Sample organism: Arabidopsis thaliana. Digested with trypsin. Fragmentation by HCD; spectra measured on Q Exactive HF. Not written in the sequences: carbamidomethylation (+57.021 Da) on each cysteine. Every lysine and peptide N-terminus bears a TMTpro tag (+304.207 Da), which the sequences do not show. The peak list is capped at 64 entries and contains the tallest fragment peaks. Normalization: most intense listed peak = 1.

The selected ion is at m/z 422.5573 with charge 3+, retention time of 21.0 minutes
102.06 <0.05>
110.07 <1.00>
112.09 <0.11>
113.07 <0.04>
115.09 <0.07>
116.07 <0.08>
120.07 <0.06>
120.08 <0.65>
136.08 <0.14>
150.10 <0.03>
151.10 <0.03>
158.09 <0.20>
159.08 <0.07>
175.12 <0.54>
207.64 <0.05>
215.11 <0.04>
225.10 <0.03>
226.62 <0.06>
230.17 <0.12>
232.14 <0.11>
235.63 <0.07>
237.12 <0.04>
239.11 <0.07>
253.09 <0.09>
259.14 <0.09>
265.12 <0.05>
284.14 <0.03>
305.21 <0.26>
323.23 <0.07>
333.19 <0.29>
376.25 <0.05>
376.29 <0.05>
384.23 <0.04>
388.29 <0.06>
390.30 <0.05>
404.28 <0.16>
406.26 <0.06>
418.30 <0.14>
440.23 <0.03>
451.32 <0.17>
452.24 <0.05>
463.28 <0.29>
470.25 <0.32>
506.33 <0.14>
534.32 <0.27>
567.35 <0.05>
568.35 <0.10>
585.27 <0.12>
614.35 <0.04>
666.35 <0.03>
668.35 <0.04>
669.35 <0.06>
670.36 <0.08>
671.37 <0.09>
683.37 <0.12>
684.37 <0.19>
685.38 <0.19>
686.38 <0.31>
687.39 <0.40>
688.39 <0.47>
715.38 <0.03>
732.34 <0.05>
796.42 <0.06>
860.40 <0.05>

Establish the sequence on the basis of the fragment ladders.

Precursor (3+) at m/z 422.5573: neutral mass 1264.650 Da.

The y series goes from the C-terminus, and its starting value is water plus a proton (19.018):
y1 175.12: +156.10 = R
y2 232.14: +57.02 = G
y3 333.19: +101.05 = T
y4 470.25: +137.06 = H
y5 585.27: +115.02 = D
y6 732.34: +147.07 = F
y ion 860.40: +128.06 = perhaps Q, or A + G (order unknown)
From the end of the y ladder to the whole peptide (MH+): 405.26 = T with the terminal +304.21

From a start of one proton (1.007), the b ions read from the N-terminal end:
b1 406.26: +405.25 = T with the terminal +304.21
b2 463.28: +57.02 = G
b3 534.32: +71.04 = A
b5 796.42: +262.10 = perhaps D + F, or M + M (order unknown)

Record: peptide TGAFDHTGR, matched; mass 1264.648 Da, calculated.

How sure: very strong, 99%
Explained peaks: 110.07 (imm(H)) | 112.09 (imm(R-NH3)) | 120.08 (imm(F)) | 158.09 (y1-NH3) | 159.08 (internal TG) | 175.12 (y1) | 215.11 (y2-NH3) | 225.10 (internal DH-CO) | 226.62 (y4-H2O^2) | 232.14 (y2) | 235.63 (y4^2) | 239.11 (internal HT) | 253.09 (internal DH) | 284.14 (y5-H2O^2) | 305.21 (whole tag) | 333.19 (y3) | 406.26 (b1) | 452.24 (y4-H2O) | 463.28 (b2) | 470.25 (y4) | 506.33 (a3) | 534.32 (b3) | 585.27 (y5) | 732.34 (y6) | 796.42 (b5) | 860.40 (y8)